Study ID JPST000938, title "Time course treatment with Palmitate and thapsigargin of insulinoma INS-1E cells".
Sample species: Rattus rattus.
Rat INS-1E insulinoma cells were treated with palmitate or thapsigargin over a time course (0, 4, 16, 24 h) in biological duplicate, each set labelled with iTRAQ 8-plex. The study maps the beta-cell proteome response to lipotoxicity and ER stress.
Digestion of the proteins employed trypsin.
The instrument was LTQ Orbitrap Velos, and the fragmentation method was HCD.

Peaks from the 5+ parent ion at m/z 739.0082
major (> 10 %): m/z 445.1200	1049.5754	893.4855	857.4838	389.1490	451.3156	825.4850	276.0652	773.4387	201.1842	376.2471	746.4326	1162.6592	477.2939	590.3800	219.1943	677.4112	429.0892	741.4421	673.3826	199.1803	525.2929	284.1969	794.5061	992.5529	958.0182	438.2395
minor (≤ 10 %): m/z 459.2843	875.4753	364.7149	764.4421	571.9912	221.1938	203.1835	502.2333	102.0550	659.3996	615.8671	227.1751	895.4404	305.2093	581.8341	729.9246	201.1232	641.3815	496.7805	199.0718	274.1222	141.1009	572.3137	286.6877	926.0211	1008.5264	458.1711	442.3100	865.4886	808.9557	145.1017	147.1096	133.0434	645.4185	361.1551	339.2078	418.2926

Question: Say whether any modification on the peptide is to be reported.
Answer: Yes. The peptide carries the following: an iTRAQ 8-plex tag on the N-terminus, carbamidomethylation on C12, oxidation on M23, an iTRAQ 8-plex tag on K25 and an iTRAQ 8-plex tag on K26.

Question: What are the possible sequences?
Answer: (itraq8)-ATLSSEVGIIIC(cam)DISNPASLDEM(ox)AK(itraq8)K(itraq8), probability 99%

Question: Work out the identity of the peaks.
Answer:
ion	m/z
imm E	102.0550
imm C(cam)	133.0434
internal-II-CO	199.1803
internal-LS	201.1232
internal-II	227.1751
internal-IC(cam)	274.1222
internal-C(cam)D	276.0652
internal-GII	284.1969
tag ion	305.2093
b1	376.2471
internal-IC(cam)D	389.1490
y2++	442.3100
y1	451.3156
b2-H2O	459.2843
b2	477.2939
internal-IIC(cam)D	502.2333
y10+++	571.9912
b3	590.3800
y5++	615.8671
y6-CH4SO++	641.3815
b4-H2O	659.3996
y6++	673.3826
b4	677.4112
y7++	729.9246
y8-CH4SO++	741.4421
b5-H2O	746.4326
b5	764.4421
y8++	773.4387
y9++	808.9557
y10-CH4SO++	825.4850
y10++	857.4838
a6	865.4886
b6-H2O	875.4753
b6	893.4855
y12-CH4SO++	926.0211
y12++	958.0182
b7	992.5529
b8	1049.5754
b9	1162.6592

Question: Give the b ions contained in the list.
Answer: b1, b2, b3, b4, b5, b6, b7, b8 and b9.

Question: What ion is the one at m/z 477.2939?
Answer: m/z 477.2939 corresponds to b2, i.e. the first 2 residues (AT), charge 1+.

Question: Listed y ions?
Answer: y1, y2, y5, y6, y7, y8, y9, y10 and y12.

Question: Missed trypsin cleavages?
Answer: Missed cleavages: 1; C-terminal to K25.